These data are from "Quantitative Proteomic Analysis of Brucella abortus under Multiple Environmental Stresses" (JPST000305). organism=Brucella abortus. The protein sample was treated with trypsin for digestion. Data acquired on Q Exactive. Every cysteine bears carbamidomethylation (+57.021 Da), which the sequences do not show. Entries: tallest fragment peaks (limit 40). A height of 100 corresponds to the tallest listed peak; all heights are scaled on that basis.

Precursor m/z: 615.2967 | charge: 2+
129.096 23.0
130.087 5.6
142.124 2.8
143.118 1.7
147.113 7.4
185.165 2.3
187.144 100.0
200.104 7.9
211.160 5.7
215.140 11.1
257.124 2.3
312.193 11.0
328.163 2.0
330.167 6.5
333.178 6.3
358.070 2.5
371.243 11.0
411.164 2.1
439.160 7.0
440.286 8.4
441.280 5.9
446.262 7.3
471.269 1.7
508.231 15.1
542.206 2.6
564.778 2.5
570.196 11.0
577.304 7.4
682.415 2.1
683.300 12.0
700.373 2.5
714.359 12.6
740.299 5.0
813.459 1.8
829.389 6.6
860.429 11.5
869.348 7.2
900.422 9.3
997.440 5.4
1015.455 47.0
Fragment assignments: a2+ at 187.144, y9+ at 1015.455, y9++ at 508.231, y6+ at 714.359, b2+ at 215.140, y8+ at 900.422, y1+ at 147.113, y5+ at 577.304, y4+ at 446.262, DADH internal at 439.160, y7+ at 829.389, b3+ at 330.167, y3+ at 333.178, y1-NH3+ at 130.087, y9-H2O+ at 997.440, y10++ at 564.778
Possible identities:
* TIDADHMLGEK: near certain, 99%
Theoretical neutral mass: 1228.5758 Da
Intensity explained: 64%
Species: Brucella abortus
Order not shown by the fragments: G9-E10